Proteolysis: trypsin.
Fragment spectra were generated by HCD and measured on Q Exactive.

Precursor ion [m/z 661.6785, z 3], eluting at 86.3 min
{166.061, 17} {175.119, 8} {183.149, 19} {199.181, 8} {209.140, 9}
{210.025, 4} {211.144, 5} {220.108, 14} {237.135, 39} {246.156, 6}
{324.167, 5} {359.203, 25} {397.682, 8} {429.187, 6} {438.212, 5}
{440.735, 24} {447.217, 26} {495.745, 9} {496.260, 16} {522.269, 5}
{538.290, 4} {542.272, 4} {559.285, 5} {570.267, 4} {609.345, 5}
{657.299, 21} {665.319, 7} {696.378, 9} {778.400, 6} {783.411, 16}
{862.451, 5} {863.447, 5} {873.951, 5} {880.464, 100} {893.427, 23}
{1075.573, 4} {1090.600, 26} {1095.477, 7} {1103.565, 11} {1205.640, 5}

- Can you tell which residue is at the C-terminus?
  Arginine, R.

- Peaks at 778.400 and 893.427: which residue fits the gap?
  The gap comes to 115.027. The residue that fits is aspartate (D), residue mass 115.027.

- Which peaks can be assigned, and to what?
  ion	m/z
y1	175.119
y3	359.203
y4	496.260
y5	609.345
y6	696.378
y7	783.411
y8	880.464
y8^2+	440.735
y10	1090.600
y16^2+	873.951
b2	237.135
b3	324.167
b6	665.319
b7	778.400
b8	893.427
b8^2+	447.217
b9^2+	495.745
b10	1103.565
y8-H2O	862.451
b8-H2O^2+	438.212
a2	209.140
a10	1075.573
int PL-CO	183.149
int PL	211.144
int HSFG	429.187
int PSSLH	522.269
y8-H2O isotope	863.447

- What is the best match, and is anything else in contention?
  1. VHSFGHLDPLPSSLHPSR | near certain, 99%

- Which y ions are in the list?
  y1, y3, y4, y5, y6, y7, y8, y10 and y16.

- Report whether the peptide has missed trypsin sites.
  Zero missed sites.

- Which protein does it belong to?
  Uncharacterized protein (LtaPh_1708400, A0A640KF08, Leishmania tarentolae), residues 372 to 389.

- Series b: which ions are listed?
  b2, b3, b6, b7, b8, b9 and b10.